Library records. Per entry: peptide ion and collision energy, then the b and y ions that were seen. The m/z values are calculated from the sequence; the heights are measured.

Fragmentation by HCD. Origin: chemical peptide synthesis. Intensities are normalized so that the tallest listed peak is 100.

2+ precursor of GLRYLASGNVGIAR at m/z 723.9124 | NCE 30
171.113 14 b2
175.119 100 y1
327.214 47 b3
544.796 16 b11++
560.809 9 y11++
638.860 10 y12++
686.394 19 y7
773.426 36 y8
844.464 63 y9
932.495 19 b9
957.548 44 y10
1088.585 26 b11
1120.611 72 y11
1201.669 15 b12
1272.706 32 b13

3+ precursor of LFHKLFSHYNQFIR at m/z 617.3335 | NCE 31
175.119 25 y1
261.160 12 b2
288.203 5 y2
398.219 39 b3
420.722 4 y6++
435.271 11 y3
489.251 28 y7++
505.782 18 b8++
526.314 13 b4
532.767 20 y8++
563.330 17 y4
587.314 10 b9++
606.301 25 y9++
639.398 6 b5
644.335 4 b10++
662.844 61 y10++
677.373 67 y5
708.365 7 b11++
726.891 100 y11++
781.899 3 b12++
795.420 70 y12++
838.441 2 b13++
840.436 67 y6
868.955 12 y13++
873.498 3 b7
977.495 12 y7
1010.557 2 b8
1064.527 13 y8
1211.596 11 y9
1324.680 10 y10
1452.775 2 y11

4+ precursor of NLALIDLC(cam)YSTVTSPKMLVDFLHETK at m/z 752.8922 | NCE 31
147.113 4 y1
228.134 100 b2
248.160 5 y2
299.171 86 b3
377.203 5 y3
387.711 1 y6++
412.255 25 b4
445.224 2 y7++
514.262 11 y4
525.340 5 b5
627.346 4 y5
640.366 6 b6
680.868 2 y11++
699.363 1 y18+++
729.395 9 y12++
772.911 7 y13++
774.414 9 y6
790.401 5 y20+++
823.435 15 y14++
828.743 3 y21+++
866.438 6 y22+++
872.969 7 y15++
889.441 7 y7
904.133 1 y23+++
913.481 2 b8
923.493 15 y16++
967.009 37 y17++
988.510 6 y8
1048.540 40 y18++
1101.594 3 y9
1128.556 42 y19++
1185.098 15 y20++
1232.634 4 y10
1242.611 36 y21++
1299.153 7 y22++
1457.782 5 y12
1544.814 2 y13
1645.862 2 y14

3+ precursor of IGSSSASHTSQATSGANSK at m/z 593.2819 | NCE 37
147.113 56 y1
171.113 12 b2
234.145 99 y2
258.145 26 b3
348.188 78 y3
419.225 23 y4
476.246 55 y5
563.278 97 y6
594.784 62 y12++
638.300 25 y13++
664.326 82 y7
673.818 13 y14++
717.334 42 y15++
735.363 67 y8
863.422 40 y9
950.454 100 y10
1051.501 88 y11
1188.560 17 y12

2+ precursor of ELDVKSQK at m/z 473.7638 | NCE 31
147.113 56 y1
243.134 25 b2
295.187 21 y5++
362.203 92 y3
409.243 26 y7++
490.298 75 y4
589.367 27 y5
704.394 100 y6

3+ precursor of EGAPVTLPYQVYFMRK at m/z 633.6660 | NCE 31
147.113 16 y1
187.071 19 b2
258.108 6 b3
434.254 2 y3
486.260 3 y7++
567.792 3 y8++
581.323 14 y4
616.318 100 y9++
672.860 19 y10++
723.384 45 y11++
744.386 38 y5
772.918 11 y12++
821.445 16 y13++
843.455 29 y6
971.513 14 y7
1134.576 7 y8
1231.629 53 y9
1445.761 3 y11

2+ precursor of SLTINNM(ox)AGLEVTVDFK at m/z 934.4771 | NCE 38
147.113 100 y1
201.123 68 b2
294.181 50 y2
302.171 32 b3
409.208 31 y3
508.277 10 y4
609.324 33 y5
708.393 12 y6
837.435 8 y7
1007.541 11 y9
1078.578 14 y10